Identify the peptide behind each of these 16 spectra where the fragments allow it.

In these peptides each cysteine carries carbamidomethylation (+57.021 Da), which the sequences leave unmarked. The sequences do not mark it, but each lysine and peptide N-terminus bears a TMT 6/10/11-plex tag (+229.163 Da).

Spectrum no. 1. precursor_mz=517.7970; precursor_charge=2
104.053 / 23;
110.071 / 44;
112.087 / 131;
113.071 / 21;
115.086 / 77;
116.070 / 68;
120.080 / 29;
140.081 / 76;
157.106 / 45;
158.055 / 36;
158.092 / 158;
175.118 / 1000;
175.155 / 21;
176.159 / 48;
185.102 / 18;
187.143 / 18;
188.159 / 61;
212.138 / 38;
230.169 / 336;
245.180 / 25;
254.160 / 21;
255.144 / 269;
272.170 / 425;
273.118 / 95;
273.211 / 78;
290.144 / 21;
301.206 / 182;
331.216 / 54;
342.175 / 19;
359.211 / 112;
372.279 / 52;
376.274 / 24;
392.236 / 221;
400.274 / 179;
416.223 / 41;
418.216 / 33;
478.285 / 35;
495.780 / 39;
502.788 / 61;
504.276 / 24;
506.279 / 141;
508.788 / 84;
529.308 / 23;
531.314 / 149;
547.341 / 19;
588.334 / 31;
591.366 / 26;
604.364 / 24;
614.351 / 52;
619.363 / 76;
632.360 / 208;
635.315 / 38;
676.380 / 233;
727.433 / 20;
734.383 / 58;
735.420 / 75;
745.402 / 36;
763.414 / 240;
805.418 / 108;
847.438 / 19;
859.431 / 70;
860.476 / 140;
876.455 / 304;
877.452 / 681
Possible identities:
  AVMTIDR (confidence 85%)
PTMs: only the fixed ones
Elemental formula: C41[13C]4H80N11[15N]O13S
Precursor mass error: +0.1 ppm
Identified fragments:
mz,ion
104.053,M immonium
112.087,R-NH3 immonium
157.106,y1-H2O
158.092,y1-NH3
175.118,y1
230.169,intact tag
273.118,y2-NH3
273.211,a1
290.144,y2
301.206,b1
372.279,a2
400.274,b2
504.276,y4
508.788,precursor-H2O(2+)
531.314,b3
604.364,a4
614.351,b4-H2O
632.360,b4
635.315,y5
727.433,b5-H2O
734.383,y6
860.476,b6

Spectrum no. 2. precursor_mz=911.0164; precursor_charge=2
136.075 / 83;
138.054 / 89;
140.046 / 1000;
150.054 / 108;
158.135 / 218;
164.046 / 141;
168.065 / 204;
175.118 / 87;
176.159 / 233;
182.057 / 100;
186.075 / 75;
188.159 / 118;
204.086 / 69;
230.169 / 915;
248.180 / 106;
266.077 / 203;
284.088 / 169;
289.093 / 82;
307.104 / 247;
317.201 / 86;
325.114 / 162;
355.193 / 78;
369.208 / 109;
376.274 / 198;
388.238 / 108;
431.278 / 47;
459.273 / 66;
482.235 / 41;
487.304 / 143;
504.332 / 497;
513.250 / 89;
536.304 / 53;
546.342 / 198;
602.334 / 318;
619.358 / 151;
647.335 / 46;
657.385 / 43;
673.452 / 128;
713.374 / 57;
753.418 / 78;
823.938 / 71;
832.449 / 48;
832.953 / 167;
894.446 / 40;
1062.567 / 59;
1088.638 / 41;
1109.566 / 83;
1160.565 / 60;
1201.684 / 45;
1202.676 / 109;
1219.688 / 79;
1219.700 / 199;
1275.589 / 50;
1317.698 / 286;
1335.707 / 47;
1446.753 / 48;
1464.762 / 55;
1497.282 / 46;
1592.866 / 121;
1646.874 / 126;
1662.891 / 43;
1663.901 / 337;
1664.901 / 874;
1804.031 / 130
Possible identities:
  SAVDKQDDQK (confidence 95%)
PTMs: only the fixed ones
Elemental formula: C69[13C]12H136N17[15N]3O26
Precursor mass error: -3.6 ppm
Identified fragments:
mz,ion
230.169,intact tag
317.201,b1
376.274,y1
388.238,b2
487.304,b3
504.332,y2
602.334,b4
619.358,y3
1201.684,y6-H2O
1202.676,b7
1219.700,y6
1317.698,b8

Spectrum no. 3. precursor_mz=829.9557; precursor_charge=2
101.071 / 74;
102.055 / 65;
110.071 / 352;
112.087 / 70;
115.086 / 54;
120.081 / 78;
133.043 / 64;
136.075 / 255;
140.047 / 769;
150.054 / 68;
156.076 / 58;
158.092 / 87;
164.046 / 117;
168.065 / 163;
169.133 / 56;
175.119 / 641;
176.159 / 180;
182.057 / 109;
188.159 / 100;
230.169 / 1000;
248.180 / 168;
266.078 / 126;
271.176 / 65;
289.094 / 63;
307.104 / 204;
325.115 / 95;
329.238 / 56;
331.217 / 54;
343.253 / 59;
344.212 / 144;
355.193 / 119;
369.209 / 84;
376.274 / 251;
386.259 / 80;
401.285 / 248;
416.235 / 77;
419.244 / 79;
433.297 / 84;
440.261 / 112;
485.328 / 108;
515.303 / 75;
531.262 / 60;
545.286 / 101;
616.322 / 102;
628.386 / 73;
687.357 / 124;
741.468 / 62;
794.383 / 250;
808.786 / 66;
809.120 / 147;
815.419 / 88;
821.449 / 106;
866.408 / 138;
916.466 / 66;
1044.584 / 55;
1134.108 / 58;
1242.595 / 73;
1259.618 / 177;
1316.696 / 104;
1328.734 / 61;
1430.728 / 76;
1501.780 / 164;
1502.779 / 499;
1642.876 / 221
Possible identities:
  NSNAAQTLNDIIR (confidence 90%)
PTMs: only the fixed ones
Elemental formula: C66[13C]4H120N21[15N]O24
Precursor mass error: +1.1 ppm
Identified fragments:
mz,ion
101.071,Q immonium
112.087,R-NH3 immonium
158.092,y1-NH3
175.119,y1
230.169,intact tag
271.176,y2-NH3
344.212,b1
401.285,y3
545.286,b3
616.322,b4
687.357,b5
815.419,b6
916.466,b7

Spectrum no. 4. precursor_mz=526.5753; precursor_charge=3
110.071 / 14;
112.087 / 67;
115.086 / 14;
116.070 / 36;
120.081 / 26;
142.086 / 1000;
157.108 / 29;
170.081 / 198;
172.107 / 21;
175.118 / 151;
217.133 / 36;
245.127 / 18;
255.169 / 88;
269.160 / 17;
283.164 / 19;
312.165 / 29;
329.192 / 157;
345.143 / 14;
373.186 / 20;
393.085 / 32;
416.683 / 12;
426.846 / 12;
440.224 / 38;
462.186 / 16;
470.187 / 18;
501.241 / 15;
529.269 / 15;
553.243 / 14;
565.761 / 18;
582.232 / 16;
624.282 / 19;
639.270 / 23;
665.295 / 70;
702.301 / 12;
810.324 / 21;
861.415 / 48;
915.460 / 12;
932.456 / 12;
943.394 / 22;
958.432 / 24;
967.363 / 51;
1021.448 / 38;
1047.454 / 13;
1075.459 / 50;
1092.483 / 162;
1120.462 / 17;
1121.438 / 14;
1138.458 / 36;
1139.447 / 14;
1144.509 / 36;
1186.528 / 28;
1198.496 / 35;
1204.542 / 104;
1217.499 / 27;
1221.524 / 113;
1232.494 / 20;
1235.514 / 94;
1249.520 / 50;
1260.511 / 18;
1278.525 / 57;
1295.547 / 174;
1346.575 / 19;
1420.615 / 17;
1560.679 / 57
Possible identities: unidentified

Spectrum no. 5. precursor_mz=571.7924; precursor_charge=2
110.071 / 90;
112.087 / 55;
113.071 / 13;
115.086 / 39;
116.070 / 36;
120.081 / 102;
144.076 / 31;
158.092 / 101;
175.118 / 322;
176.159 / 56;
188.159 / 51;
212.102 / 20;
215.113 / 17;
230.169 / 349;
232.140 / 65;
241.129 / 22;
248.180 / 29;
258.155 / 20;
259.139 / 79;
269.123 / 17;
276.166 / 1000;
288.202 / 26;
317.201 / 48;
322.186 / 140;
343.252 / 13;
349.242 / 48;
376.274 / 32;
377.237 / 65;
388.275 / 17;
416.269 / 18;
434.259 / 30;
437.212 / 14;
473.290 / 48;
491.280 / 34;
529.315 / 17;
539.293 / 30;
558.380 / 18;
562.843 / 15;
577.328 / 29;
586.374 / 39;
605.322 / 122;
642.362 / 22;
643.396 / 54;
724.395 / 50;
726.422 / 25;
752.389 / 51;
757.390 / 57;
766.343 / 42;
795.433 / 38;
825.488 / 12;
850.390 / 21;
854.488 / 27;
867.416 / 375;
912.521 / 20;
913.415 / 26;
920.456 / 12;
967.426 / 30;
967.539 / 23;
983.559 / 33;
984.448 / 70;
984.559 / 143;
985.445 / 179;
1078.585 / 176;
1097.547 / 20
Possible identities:
  FGGNFDTR (confidence 95%)
PTMs: only the fixed ones
Elemental formula: C48[13C]4H76N13[15N]O15
Precursor mass error: -1.5 ppm
Identified fragments:
mz,ion
112.087,R-NH3 immonium
120.081,F immonium
158.092,y1-NH3
175.118,y1
230.169,intact tag
258.155,y2-H2O
259.139,y2-NH3
276.166,y2
349.242,a1
377.237,b1
434.259,b2
491.280,b3
577.328,a4
605.322,b4
724.395,a5
752.389,b5
766.343,y7
850.390,b6-NH3
867.416,b6

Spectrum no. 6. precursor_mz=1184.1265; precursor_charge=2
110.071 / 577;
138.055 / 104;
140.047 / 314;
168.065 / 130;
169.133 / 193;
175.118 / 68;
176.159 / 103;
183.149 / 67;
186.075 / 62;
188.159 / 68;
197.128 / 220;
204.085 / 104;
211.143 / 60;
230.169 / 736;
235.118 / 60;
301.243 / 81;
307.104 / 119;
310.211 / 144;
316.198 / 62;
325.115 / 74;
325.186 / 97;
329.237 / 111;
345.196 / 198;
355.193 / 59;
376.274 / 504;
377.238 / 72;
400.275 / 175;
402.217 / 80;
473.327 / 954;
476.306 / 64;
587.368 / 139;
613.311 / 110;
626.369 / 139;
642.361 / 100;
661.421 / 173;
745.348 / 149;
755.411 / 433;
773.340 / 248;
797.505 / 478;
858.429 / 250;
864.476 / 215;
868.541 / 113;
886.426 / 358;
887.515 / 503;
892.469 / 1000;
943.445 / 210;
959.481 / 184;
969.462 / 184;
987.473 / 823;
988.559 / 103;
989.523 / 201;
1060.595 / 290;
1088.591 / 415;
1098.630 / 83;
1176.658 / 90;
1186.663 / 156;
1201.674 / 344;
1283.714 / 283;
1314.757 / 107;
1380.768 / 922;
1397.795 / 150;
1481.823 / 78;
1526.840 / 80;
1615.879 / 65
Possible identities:
  DGPNCLTPPPTTPEWVK (confidence 99%)
PTMs: only the fixed ones
Elemental formula: C101[13C]8H169N23[15N]2O31S
Precursor mass error: +1.6 ppm
Identified fragments:
mz,ion
230.169,intact tag
345.196,b1
376.274,y1
402.217,b2
613.311,b4
642.361,y9(2+)
661.421,y3
745.348,a5
773.340,b5
858.429,a6
886.426,b6
887.515,y5
959.481,a7
969.462,b7-H2O
987.473,b7
988.559,y6
1186.663,y8
1283.714,y9
1380.768,y10
1481.823,y11

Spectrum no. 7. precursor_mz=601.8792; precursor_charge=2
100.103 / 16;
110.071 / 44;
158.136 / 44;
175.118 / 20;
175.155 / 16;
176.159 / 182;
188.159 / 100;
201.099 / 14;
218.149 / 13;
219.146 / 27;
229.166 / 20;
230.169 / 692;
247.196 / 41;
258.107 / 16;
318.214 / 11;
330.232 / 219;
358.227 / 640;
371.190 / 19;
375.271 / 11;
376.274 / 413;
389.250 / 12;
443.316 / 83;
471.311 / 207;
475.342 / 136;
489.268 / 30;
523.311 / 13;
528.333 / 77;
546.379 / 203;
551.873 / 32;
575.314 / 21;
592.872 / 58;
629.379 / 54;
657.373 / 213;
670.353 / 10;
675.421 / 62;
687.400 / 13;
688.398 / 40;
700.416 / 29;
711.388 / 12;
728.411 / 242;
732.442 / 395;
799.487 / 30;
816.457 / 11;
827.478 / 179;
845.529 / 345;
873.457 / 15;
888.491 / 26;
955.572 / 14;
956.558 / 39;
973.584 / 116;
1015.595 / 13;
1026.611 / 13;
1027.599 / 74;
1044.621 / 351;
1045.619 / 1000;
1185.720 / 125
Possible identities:
  QIGEAVK (confidence 95%)
PTMs: only the fixed ones
Elemental formula: C48[13C]8H97N11[15N]2O15
Precursor mass error: +0.2 ppm
Identified fragments:
mz,ion
230.169,intact tag
258.107,internal GEA
330.232,a1
358.227,b1
371.190,internal IGEA
376.274,y1
443.316,a2
471.311,b2
475.342,y2
528.333,b3
546.379,y3
592.872,precursor-H2O(2+)
629.379,a4
657.373,b4
675.421,y4
700.416,a5
711.388,b5-NH3
728.411,b5
732.442,y5
799.487,a6
827.478,b6
845.529,y6

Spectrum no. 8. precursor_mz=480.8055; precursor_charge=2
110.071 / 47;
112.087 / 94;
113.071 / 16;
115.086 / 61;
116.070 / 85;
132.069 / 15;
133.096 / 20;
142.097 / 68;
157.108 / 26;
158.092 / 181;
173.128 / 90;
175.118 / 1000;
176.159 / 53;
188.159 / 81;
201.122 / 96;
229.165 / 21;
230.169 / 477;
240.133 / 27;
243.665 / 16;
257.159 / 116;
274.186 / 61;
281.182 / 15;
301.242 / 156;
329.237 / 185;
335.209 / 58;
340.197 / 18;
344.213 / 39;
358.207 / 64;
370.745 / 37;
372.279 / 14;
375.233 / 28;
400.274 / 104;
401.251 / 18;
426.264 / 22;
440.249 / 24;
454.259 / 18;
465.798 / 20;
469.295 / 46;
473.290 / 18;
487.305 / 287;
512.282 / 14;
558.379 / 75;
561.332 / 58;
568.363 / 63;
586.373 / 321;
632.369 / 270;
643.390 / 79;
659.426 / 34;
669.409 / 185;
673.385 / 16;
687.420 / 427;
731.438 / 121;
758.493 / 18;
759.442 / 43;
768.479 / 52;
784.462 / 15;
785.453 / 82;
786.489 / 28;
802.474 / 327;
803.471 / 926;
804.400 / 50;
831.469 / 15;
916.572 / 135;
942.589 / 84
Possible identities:
  VASVTVR (confidence 80%)
Identified fragments:
mz,ion
112.087,R-NH3 immonium
157.108,y1-H2O
158.092,y1-NH3
173.128,internal VT-CO
175.118,y1
201.122,internal VT
230.169,intact tag
257.159,y2-NH3
274.186,y2
301.242,a1
329.237,b1
358.207,y3-NH3
372.279,a2
375.233,y3
400.274,b2
469.295,b3-H2O
487.305,b3
558.379,a4
561.332,y5
568.363,b4-H2O
586.373,b4
632.369,y6
659.426,a5
669.409,b5-H2O
687.420,b5
758.493,a6
768.479,b6-H2O
786.489,b6

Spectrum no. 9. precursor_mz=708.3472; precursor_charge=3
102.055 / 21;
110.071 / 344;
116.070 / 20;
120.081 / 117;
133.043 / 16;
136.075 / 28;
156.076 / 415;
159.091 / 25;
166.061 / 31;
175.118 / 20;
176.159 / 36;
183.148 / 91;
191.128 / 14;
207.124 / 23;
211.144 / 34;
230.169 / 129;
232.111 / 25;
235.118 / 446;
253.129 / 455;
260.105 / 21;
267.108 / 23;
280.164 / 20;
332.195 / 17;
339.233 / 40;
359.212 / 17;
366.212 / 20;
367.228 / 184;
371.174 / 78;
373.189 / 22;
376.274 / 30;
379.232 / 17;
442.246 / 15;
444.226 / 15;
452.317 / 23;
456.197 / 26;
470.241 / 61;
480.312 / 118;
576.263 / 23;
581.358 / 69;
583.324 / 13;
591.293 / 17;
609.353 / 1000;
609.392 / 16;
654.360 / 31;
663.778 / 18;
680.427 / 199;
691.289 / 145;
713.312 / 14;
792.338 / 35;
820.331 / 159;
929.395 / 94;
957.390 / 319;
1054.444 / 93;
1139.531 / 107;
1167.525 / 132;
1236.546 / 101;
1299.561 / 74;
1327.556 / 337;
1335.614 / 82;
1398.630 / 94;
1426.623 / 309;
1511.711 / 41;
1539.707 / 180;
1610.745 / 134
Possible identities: unknown

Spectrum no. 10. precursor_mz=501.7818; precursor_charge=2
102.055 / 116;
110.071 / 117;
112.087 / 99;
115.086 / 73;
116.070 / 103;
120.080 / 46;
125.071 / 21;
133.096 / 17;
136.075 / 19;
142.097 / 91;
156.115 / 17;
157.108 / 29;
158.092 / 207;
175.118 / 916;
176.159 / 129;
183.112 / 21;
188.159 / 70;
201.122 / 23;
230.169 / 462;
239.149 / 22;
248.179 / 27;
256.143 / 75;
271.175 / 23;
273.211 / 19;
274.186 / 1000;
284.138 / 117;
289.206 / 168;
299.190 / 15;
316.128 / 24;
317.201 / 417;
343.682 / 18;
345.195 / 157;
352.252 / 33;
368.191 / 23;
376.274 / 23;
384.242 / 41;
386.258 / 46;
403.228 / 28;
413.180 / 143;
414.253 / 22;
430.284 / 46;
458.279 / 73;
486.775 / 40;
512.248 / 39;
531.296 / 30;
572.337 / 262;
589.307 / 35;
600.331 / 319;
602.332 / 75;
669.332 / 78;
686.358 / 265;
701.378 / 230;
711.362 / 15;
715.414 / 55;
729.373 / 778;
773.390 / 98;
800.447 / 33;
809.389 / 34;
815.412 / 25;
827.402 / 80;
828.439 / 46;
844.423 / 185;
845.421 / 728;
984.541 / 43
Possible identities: not identified

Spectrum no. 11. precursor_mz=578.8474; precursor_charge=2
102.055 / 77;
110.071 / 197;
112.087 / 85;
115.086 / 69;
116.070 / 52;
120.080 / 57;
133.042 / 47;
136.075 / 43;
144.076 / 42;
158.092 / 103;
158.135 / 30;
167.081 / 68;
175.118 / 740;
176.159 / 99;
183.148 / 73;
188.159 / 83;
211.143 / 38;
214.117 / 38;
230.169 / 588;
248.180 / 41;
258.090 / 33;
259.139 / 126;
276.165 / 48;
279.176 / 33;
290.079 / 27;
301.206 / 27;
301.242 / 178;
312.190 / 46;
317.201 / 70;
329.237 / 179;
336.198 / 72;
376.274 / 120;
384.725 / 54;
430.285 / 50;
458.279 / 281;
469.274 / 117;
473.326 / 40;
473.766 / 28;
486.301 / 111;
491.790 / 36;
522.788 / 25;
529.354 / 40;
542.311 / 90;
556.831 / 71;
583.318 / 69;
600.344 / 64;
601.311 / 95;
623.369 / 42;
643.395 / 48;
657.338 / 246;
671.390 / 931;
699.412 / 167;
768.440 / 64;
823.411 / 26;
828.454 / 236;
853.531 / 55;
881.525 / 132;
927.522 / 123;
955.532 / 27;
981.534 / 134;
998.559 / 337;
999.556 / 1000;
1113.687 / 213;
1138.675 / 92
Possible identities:
  VEVNPLTR (confidence 98%)
PTMs: only the fixed ones
Elemental formula: C48[13C]4H90N13[15N]O15
Precursor mass error: -1.0 ppm
Identified fragments:
mz,ion
102.055,E immonium
112.087,R-NH3 immonium
158.092,y1-NH3
175.118,y1
183.148,internal PL-CO
211.143,internal PL
214.117,internal VN
230.169,intact tag
259.139,y2-NH3
276.165,y2
301.242,a1
312.190,internal PLT
329.237,b1
430.285,a2
458.279,b2
469.274,y4-NH3
486.301,y4
529.354,a3
583.318,y5-NH3
600.344,y5
643.395,a4
671.390,b4
699.412,y6
768.440,b5
828.454,y7
853.531,a6
881.525,b6

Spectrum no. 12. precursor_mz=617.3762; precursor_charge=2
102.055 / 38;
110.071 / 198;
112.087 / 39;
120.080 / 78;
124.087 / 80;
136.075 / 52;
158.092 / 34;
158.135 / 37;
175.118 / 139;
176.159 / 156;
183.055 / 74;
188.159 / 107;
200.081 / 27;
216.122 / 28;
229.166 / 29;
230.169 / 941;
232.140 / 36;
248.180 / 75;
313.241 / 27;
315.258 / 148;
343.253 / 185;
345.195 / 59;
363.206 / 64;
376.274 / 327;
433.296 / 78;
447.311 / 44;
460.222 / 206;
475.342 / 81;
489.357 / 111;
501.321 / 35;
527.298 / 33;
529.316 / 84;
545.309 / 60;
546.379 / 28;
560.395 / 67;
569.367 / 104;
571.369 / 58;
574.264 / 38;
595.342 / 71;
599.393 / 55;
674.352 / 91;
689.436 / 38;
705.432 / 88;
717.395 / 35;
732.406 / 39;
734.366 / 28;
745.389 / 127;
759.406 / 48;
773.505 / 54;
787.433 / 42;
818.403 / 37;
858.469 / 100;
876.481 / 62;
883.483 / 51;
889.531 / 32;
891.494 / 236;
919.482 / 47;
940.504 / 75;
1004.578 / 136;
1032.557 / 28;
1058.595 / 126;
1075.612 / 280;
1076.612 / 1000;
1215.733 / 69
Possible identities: unknown

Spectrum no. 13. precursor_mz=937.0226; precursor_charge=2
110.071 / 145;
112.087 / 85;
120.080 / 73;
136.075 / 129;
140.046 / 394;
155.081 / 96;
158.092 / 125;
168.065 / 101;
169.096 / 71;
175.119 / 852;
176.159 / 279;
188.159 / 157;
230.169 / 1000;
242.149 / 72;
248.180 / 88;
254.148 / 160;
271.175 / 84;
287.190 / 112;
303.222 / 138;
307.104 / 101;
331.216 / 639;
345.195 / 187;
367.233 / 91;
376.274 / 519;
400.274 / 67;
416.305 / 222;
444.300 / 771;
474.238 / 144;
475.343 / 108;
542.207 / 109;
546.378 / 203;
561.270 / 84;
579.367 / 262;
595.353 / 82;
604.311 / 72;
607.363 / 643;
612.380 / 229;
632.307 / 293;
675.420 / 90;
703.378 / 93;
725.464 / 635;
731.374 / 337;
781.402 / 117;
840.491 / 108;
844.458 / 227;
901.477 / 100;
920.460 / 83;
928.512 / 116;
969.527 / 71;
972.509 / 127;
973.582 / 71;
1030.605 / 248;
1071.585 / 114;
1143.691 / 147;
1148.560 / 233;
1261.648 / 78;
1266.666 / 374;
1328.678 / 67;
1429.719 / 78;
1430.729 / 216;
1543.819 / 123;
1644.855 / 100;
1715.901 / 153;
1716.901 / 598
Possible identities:
  TLYPAEEDLPGVLAR (confidence 80%)
Identified fragments:
mz,ion
112.087,R-NH3 immonium
136.075,Y immonium
155.081,internal PG
158.092,y1-NH3
169.096,internal PA
175.119,y1
230.169,intact tag
254.148,internal PGV
303.222,a1
331.216,b1
367.233,internal LPGV
416.305,a2
444.300,b2
542.207,internal PAEED
579.367,a3
595.353,y6-NH3
607.363,b3
612.380,y6
725.464,y7
840.491,y8
969.527,y9
1148.560,b8
1261.648,b9
1266.666,y12
1429.719,y13

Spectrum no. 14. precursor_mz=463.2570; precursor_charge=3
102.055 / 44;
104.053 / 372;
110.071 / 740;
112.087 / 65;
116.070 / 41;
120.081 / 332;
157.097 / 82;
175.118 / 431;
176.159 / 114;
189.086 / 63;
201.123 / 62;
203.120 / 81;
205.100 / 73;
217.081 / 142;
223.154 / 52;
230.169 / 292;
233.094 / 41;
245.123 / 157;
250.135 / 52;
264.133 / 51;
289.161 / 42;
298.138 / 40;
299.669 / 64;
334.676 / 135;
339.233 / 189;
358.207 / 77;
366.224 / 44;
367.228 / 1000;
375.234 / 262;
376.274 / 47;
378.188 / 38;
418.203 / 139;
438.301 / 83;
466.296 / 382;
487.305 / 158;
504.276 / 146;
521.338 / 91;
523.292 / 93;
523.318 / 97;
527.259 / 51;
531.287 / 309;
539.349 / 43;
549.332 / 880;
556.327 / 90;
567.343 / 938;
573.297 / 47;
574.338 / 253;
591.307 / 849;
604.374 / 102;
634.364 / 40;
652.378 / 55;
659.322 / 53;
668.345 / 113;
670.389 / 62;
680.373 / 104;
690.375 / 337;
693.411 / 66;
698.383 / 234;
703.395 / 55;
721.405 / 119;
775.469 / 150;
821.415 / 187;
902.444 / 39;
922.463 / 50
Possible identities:
  HVTMVSELSR (confidence 99%)
PTMs: only the fixed ones
Elemental formula: C56[13C]4H103N16[15N]O18S
Precursor mass error: -0.0 ppm
Identified fragments:
mz,ion
102.055,E immonium
104.053,M immonium
110.071,H immonium
112.087,R-NH3 immonium
175.118,y1
189.086,internal SE-CO
201.123,internal VT
205.100,internal TM-CO
217.081,internal SE
230.169,intact tag
233.094,internal TM
245.123,y2-NH3
339.233,a1
358.207,y3-NH3
367.228,b1
375.234,y3
438.301,a2
466.296,b2
504.276,y4
539.349,a3
549.332,b3-H2O
567.343,b3
573.297,y5-H2O
591.307,y5
670.389,a4
680.373,b4-H2O
690.375,y6
698.383,b4
821.415,y7
922.463,y8

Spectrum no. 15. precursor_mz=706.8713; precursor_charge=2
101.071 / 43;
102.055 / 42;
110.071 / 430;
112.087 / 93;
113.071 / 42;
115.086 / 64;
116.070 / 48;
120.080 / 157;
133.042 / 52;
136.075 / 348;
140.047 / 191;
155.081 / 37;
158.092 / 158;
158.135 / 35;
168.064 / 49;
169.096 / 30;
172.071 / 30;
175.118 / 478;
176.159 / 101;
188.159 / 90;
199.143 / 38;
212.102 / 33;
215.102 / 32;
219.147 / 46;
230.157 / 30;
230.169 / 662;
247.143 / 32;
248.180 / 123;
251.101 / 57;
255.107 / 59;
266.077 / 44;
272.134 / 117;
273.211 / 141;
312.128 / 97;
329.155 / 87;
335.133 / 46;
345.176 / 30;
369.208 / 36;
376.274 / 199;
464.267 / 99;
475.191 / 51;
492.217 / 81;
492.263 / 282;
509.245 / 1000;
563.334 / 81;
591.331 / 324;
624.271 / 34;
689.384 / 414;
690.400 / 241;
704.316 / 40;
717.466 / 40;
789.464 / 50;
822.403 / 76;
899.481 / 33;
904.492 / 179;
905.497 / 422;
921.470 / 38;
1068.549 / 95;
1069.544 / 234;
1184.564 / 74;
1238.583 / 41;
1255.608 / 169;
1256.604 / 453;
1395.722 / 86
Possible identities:
  DFVVVDYGNR (confidence 95%)
PTMs: only the fixed ones
Elemental formula: C61[13C]4H98N15[15N]O19
Precursor mass error: -1.3 ppm
Identified fragments:
mz,ion
112.087,R-NH3 immonium
120.080,F immonium
136.075,Y immonium
158.092,y1-NH3
172.071,internal GN
175.118,y1
199.143,internal VV
215.102,internal VD
219.147,internal FV-CO
230.169,intact tag
247.143,internal FV
272.134,y2-NH3
329.155,y3-NH3
335.133,internal YGN
464.267,a2
492.217,y4-NH3
492.263,b2
509.245,y4
563.334,a3
591.331,b3
624.271,y5
690.400,b4
789.464,b5
822.403,y7
904.492,b6
921.470,y8
1068.549,y9

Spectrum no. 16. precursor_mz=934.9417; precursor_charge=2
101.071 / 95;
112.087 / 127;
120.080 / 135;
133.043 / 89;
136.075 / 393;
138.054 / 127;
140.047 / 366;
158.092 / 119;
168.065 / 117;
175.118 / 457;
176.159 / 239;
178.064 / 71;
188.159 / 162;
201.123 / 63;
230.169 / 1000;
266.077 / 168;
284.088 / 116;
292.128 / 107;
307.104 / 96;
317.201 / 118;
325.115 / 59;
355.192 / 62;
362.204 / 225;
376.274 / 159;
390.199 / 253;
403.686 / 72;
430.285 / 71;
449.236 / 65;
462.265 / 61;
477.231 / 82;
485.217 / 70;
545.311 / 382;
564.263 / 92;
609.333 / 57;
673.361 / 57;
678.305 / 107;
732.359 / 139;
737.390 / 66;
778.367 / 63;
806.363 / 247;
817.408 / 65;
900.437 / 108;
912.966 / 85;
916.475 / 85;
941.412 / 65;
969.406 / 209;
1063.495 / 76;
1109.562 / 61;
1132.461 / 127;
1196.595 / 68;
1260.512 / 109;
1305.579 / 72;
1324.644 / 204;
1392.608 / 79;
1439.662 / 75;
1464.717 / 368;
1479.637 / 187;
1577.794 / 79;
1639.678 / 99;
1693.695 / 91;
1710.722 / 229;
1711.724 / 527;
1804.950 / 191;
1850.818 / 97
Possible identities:
  CSSNQYYQFSSLR (confidence 98%)
PTMs: only the fixed ones
Elemental formula: C78[13C]4H122N21[15N]O26S
Precursor mass error: -2.0 ppm
Identified fragments:
mz,ion
101.071,Q immonium
112.087,R-NH3 immonium
120.080,F immonium
133.043,C(cam) immonium
136.075,Y immonium
158.092,y1-NH3
175.118,y1
230.169,intact tag
362.204,a1
390.199,b1
449.236,a2
462.265,y4
477.231,b2
564.263,b3
609.333,y5
678.305,b4
737.390,y6
778.367,a5
806.363,b5

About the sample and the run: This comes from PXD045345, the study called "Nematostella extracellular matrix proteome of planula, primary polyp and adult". The sample was obtained from Nematostella vectensis. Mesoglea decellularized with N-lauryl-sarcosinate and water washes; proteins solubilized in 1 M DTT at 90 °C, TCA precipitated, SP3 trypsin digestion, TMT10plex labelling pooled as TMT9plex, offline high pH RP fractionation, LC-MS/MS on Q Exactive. Protease: trypsin. The measurements were made on Q Exactive.